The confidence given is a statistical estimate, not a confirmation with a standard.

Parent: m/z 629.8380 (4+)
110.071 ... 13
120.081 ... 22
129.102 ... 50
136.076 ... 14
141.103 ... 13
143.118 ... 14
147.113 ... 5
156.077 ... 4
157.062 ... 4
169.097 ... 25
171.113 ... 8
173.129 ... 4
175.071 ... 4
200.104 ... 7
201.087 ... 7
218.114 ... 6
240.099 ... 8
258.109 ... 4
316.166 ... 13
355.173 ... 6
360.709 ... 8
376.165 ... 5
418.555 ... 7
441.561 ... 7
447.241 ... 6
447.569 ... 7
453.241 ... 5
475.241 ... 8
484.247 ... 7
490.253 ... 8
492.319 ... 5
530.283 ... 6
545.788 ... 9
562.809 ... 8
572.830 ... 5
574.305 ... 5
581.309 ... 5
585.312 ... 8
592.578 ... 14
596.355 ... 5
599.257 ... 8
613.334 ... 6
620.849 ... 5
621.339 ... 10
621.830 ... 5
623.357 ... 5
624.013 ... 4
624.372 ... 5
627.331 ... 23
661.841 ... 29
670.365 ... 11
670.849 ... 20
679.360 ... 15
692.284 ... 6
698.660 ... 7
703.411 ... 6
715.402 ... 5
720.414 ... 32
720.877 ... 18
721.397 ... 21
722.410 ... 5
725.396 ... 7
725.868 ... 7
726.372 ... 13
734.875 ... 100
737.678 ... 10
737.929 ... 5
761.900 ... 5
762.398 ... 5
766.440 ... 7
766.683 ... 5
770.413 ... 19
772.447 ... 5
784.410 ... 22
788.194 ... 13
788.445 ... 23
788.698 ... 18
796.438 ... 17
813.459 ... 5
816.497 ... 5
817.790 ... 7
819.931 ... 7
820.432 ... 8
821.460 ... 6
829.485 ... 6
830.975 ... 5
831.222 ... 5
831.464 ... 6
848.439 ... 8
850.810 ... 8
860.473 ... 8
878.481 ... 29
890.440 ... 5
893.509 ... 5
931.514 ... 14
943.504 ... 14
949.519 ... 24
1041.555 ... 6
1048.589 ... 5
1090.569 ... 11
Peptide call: NRKRGHVFEESQVAGTPMFVVK - secure, 99%
Modified residues: none; Elemental formula: C111H178N34O31S; Theoretical neutral mass: 2515.3118 Da; Explained intensity: 48%; Bond coverage: 12 of 21; Protein match: Elongation factor 2 (EEF2, P13639); Measured neutral mass: 2515.323 Da
Annotation: 110.071 (Imm-H) | 120.081 (Imm-F) | 129.102 (y(1)-H2O) | 143.118 (VA-CO internal) | 147.113 (y(1)) | 171.113 (VA internal) | 173.129 (y(3)++) | 360.709 (y(6)++) | 418.555 (b(10)+++) | 447.569 (b(11)+++) | 475.241 (PMFV internal) | 490.253 (b(12)+++) | 492.319 (y(4)) | 562.809 (b(9)++) | 574.305 (PMFVV internal) | 623.357 (y(5)) | 627.331 (b(10)++) | 661.841 (b(11)-H2O++) | 670.849 (b(11)++) | 720.414 (y(6)) | 725.868 (b(12)-H2O++) | 734.875 (b(12)++) | 784.410 (b(13)++) | 819.931 (b(14)++) | 820.432 (b(14)++ M+1) | 821.460 (y(7)) | 831.464 (b(7)-NH3) | 848.439 (b(15)++) | 860.473 (y(8)-H2O) | 878.481 (y(8)) | 931.514 (y(9)-H2O) | 949.519 (y(9)) | 1048.589 (y(10))

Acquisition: The study's record names Escherichia coli and Homo sapiens. The sample: strain: A549; material: cells. Take into account that no protease digestion was applied to these peptides. Acquired on Orbitrap Exploris 480 with HCD.